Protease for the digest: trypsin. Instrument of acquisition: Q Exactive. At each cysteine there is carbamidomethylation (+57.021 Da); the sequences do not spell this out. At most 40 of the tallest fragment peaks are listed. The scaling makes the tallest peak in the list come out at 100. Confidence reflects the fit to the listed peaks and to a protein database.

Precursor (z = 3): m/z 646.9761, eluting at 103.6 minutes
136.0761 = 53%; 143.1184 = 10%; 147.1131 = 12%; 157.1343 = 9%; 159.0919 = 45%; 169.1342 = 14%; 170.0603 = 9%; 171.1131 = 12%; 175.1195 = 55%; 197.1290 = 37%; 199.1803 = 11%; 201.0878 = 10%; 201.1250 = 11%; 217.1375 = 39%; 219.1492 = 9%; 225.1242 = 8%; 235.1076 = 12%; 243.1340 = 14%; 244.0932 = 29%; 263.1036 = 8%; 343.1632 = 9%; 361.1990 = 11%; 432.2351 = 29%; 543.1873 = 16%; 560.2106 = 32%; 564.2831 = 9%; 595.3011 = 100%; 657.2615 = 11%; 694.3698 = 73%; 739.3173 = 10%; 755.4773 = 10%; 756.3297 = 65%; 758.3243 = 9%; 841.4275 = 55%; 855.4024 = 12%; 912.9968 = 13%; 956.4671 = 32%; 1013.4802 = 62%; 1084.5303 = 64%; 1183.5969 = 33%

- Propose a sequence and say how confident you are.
  WSNGDPVVAGDFVYAWR, 99%

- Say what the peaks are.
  {"175.1195": "y1", "361.1990": "y2", "432.2351": "y3", "595.3011": "y4", "694.3698": "y5", "841.4275": "y6", "956.4671": "y7", "1013.4802": "y8", "1084.5303": "y9", "1183.5969": "y10", "560.2106": "b5", "657.2615": "b6", "756.3297": "b7", "855.4024": "b8", "543.1873": "b5-NH3", "739.3173": "b7-NH3", "143.1184": "int. VA-CO", "169.1342": "int. PV-CO", "171.1131": "int. VA", "197.1290": "int. PV", "235.1076": "int. YA", "244.0932": "int. AGD", "263.1036": "int. DF", "343.1632": "int. VAGD", "136.0761": "imm(Y)", "159.0919": "imm(W)"}

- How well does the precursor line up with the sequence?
  Using the theoretical m/z of 646.9760, one obtains an error of +0.2 ppm.

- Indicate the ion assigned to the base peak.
  Assignment for m/z 595.3011: y4, i.e. the last 4 residues (YAWR), charge 1+.